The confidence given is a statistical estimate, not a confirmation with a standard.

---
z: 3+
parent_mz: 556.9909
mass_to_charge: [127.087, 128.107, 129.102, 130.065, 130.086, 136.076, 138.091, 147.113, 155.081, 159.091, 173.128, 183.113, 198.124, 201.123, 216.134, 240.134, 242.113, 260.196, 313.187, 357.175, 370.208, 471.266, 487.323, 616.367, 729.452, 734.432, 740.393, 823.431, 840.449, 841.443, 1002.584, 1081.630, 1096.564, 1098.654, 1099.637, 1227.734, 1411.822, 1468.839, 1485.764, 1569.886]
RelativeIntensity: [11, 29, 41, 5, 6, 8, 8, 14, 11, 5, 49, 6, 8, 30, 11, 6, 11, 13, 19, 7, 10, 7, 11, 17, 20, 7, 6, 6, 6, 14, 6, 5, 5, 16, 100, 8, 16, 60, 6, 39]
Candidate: VTGPSKPSSVIQ(+0.98)NIIK, probability 0.80 / VTGPSKPSSVIQN(+0.98)IIK, probability 0.15
Localization is not certain.
Organism: Flavobacterium johnsoniae
Measured neutral mass: 1667.951 Da
Ion assignments for the leading candidate:
mz,ion
1099.637,y10
1468.839,y14
173.128,a2
129.102,y1-18
1569.886,y15
201.123,b2
729.452,y6
313.187,internal-PSK
616.367,y5
1411.822,y13
147.113,y1
841.443,b9
260.196,y2
155.081,internal-GP
216.134,internal-SK
487.323,y4
242.113,internal-GPS
127.087,internal-GP-28
370.208,internal-GPSK
1227.734,y11
198.124,internal-SK-18
357.175,internal-IQ(+0.98)N
183.113,b2-18
130.086,y1-17
240.134,b3-18
823.431,b9-18
1002.584,y9
1081.630,y10-18

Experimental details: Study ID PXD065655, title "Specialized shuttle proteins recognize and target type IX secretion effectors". Sample origin: Flavobacterium johnsoniae. Sample details: strain: CJ1827 (streptomycin-resistant derivative of ATCC 17061); material: cell lysate; medium: Casitone Yeast Extract (CYE); extract: anti-GFP co-immunoprecipitation after DSSO cross-linking. Proteolytic enzyme: trypsin. Acquisition instrument: Q Exactive Plus. These are deconvoluted peaks, so an ion of higher charge, the precursor included, can appear at its 1+ m/z.